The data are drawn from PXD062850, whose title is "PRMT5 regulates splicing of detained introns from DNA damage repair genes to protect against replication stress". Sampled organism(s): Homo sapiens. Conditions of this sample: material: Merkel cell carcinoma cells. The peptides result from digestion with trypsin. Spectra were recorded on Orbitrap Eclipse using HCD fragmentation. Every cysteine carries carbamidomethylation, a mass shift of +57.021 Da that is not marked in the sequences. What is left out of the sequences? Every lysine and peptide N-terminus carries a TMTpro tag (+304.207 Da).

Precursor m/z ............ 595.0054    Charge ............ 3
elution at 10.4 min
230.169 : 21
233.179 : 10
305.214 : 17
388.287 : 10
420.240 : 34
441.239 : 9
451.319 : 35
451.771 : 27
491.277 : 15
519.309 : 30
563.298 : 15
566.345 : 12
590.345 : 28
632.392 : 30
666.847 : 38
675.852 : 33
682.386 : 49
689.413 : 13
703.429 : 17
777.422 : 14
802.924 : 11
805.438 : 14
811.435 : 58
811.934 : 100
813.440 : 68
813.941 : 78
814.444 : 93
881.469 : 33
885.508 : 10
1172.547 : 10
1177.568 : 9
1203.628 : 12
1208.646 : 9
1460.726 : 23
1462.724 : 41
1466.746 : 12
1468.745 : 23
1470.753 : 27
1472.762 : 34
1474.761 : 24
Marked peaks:
ion	m/z
y1	451.32
y2	566.35
y5	881.47
y5^2+	441.24
y10^2+	682.39
b1	420.24
b2	491.28
b3	590.35
b4	689.41
b6^2+	451.77
b10^2+	666.85
b6-NH3	885.51
whole tag	305.21
Call: DAVVGRPSMDK [near certain, 99%]
Modified residues: only the fixed ones | Molecular formula: C64[13C]14H133N17[15N]4O23S | Theoretical neutral mass: 1781.9955 Da | Matched intensity: 28% | Bonds covered: 7 of 10 | Source protein: Atlastin-3 (ATL3, Q6DD88) | Location: 528-538 | Protein's organism: Homo sapiens | Precursor neutral mass: 1781.994 Da | Order taken from the database: G5-R6, P7-M9